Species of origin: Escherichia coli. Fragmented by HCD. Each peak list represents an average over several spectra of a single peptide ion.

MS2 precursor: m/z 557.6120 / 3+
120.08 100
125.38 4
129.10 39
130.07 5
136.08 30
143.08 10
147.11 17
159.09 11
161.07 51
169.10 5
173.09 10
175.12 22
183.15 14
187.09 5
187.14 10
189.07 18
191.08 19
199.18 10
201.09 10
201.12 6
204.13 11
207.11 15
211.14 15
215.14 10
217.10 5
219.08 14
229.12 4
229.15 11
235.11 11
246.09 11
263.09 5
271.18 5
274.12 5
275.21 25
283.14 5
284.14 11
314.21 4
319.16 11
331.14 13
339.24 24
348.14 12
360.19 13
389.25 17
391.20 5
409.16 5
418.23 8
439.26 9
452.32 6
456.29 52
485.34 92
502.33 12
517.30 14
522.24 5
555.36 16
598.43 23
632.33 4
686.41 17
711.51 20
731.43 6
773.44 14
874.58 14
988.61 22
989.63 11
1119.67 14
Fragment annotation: 175.12 y1 | 456.29 y4 | 555.36 y5 | 686.41 y6 | 773.44 y7 | 331.14 b3 | 271.18 y2-NH3 | 439.26 y4-NH3 | 120.08 imm F
Peptide matches:
1. MQALGFCFSMVPAIR (prob. 90%)
Formula: C75H119N19O18S3
Share of listed intensity explained: 24%
Backbone bonds with an ion: 6 of 14
From protein: PTS system mannose-specific EIID component (manZ, P69805)
Location: 37-51
Order not shown by the fragments: M1-A3, L4-F8, P12-I14